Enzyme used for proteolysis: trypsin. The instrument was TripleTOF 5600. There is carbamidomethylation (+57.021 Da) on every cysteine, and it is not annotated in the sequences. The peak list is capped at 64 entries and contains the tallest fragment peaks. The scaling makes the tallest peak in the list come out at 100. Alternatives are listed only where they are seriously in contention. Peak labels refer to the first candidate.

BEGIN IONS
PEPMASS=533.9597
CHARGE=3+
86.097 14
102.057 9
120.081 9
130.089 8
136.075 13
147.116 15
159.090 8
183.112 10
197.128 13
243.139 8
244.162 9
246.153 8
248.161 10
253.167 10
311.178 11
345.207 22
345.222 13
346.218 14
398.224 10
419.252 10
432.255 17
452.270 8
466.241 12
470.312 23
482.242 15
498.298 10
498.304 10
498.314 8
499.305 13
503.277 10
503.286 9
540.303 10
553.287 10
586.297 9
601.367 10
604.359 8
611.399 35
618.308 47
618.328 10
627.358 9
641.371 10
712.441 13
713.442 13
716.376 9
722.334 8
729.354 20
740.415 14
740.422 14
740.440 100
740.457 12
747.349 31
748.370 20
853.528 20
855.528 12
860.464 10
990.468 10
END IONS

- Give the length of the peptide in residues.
  Peptide length = 14 residues.

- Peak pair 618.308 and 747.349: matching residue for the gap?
  The gap is 129.041, which matches glutamate (E), residue mass 129.043.

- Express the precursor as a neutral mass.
  (m/z − 1.00728) × 3 = 1598.857 Da.

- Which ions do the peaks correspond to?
  248.16 (y2), 345.21 (y3), 503.29 (y5), 618.31 (y6), 747.35 (y7), 498.30 (b4), 611.40 (b5), 740.42 (b6), 853.53 (b7), 243.14 (y5-H2O++), 729.35 (y7-H2O), 253.17 (b2-NH3), 470.31 (a4), 712.44 (a6), 86.10 (L/I immonium), 102.06 (E immonium)

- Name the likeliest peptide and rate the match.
  LREVIEIEDASPTK (confident)

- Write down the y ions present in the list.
  y2, y3, y5, y6 and y7.

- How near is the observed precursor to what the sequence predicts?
  Against the calculated m/z of 533.9578, the error is +3.6 ppm.